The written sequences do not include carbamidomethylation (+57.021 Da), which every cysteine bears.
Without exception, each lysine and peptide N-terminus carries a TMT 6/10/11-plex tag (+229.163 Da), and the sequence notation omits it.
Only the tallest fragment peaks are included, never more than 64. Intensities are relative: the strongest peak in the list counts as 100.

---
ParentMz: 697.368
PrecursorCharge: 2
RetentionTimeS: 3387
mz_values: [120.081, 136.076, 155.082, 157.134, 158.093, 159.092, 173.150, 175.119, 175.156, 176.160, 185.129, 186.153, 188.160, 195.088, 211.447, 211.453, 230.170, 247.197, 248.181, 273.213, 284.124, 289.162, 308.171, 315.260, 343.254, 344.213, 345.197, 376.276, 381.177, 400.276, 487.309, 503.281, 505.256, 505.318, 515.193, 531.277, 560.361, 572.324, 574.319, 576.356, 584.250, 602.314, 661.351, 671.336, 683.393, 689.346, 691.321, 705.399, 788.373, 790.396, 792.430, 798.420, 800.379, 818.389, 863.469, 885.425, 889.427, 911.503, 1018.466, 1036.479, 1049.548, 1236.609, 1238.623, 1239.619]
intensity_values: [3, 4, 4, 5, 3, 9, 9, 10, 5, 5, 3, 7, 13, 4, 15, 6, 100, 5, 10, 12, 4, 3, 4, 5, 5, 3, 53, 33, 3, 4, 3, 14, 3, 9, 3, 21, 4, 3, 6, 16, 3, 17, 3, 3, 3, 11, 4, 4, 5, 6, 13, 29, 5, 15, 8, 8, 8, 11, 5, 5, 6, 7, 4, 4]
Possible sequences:
1. DWASEAEK (fairly high)
PTMs: only the fixed ones; Calculated mass: 1392.7291 Da; Explained intensity: 60%; Cleavages seen: 7 of 7
Peak identities: immonium W 159.09, cleaved tag 230.17, b1 345.20, y1 376.28, y2-H2O 487.31, a2 503.28, y2 505.32, b2 531.28, a3 574.32, y3 576.36, b3 602.31, a4 661.35, b4-H2O 671.34, b4 689.35, y4 705.40, a5 790.40, y5 792.43, b5-H2O 800.38, b5 818.39, y6 863.47, b6 889.43, b7 1018.47, y7 1049.55

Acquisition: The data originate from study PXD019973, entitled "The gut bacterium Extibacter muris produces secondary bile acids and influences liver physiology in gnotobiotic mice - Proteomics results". Sample source (organism): Mus musculus. Conditions of this sample: material: liver. The proteins underwent trypsin digestion. Instrument of acquisition: Q Exactive HF.